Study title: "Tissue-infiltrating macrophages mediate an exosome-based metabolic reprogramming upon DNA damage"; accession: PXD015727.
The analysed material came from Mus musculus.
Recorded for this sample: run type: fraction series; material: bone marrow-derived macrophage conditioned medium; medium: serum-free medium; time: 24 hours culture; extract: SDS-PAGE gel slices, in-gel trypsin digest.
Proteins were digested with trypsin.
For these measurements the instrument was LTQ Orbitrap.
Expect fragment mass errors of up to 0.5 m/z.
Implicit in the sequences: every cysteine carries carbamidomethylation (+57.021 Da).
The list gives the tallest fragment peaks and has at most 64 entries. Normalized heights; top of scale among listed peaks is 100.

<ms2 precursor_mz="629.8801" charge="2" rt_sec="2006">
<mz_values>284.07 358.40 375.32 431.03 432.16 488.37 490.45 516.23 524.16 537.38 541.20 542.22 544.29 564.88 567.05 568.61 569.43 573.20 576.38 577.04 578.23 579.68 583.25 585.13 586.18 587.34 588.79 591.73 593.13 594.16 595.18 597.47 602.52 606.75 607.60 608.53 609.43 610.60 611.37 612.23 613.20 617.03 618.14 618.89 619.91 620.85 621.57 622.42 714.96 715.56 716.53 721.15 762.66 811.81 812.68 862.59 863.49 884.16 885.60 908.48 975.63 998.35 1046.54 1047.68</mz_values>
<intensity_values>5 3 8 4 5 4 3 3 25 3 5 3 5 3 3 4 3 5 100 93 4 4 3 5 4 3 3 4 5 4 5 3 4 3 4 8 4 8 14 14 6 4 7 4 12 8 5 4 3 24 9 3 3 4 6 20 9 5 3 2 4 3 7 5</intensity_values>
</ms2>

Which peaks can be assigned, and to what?
375.32: y3
715.56: y6
862.59: y7
975.63: y8
1046.54: y9
524.16: y9^2
284.07: b3
544.29: b5
716.53: y6 isotope
863.49: y7 isotope
1047.68: y9 isotope

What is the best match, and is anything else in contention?
1) IVALFPKDISR (confidence 99%)

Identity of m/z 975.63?
m/z 975.63 is assigned as y8, that is, the last 8 residues (LFPKDISR), charge 1+.

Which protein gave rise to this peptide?
Glycogen phosphorylase, liver form (Pygl, Q9ET01), residues 415 to 425.

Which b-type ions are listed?
b3 and b5.